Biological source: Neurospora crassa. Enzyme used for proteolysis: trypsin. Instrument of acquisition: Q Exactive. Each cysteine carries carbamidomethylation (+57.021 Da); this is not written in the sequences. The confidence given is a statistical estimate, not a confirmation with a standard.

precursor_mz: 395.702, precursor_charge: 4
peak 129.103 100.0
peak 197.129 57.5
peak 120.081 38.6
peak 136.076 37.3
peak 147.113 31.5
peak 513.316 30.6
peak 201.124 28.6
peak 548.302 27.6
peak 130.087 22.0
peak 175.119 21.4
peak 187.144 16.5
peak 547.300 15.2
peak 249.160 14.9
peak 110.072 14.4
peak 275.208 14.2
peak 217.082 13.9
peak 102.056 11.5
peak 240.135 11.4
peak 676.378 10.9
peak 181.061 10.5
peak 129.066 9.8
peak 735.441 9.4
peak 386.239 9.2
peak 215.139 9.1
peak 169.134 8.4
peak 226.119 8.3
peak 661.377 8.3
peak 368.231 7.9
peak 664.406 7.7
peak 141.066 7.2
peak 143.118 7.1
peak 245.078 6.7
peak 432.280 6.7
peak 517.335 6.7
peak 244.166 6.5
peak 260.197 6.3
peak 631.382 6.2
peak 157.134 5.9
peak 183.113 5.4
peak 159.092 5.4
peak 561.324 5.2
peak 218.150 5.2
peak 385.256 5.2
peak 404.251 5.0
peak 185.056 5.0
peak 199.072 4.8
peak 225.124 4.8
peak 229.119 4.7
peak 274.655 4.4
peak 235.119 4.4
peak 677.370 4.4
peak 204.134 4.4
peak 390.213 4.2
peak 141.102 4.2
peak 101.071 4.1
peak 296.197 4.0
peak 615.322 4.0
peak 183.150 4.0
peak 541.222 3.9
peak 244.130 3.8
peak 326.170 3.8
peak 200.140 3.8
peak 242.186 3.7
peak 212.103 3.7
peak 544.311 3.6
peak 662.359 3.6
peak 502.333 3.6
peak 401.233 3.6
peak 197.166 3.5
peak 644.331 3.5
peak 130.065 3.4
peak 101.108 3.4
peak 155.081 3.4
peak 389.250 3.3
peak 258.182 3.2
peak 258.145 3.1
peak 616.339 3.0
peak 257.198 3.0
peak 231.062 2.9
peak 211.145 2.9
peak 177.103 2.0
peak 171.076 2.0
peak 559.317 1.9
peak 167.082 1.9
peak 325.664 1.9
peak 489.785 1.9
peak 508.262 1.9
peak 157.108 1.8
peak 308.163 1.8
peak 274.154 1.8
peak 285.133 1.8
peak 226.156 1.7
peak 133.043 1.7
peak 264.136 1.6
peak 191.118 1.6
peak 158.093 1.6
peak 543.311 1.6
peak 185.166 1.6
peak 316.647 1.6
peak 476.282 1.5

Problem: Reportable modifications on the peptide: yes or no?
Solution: No modification to report.

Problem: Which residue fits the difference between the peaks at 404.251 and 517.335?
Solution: The residue mass of leucine or isoleucine (L/I) is 113.084, which matches the gap of 113.084.

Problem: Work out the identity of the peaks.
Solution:
129.103 → y1-H2O
120.081 → imm. F
147.113 → y1
130.087 → y1-NH3
547.300 → y9(2+)
275.208 → y2
102.056 → a1
735.441 → y6
386.239 → y3-H2O
215.139 → a2
664.406 → y5
517.335 → y4
404.251 → y3
225.124 → b2-H2O
101.108 → imm. K
258.182 → y2-NH3
257.198 → y2-H2O
489.785 → y8(2+)

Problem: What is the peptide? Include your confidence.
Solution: ELDEDDKAFLEKK [confident, 99%]

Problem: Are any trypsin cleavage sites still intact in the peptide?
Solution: 2 missed, following K7 and K12.

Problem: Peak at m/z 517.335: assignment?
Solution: The identity of the m/z 517.335 peak is y4: the last 4 residues (LEKK), charge 1+.

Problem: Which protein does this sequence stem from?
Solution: Translation machinery associated TMA7 (NCU07972, Q7S913), residues 23 to 35.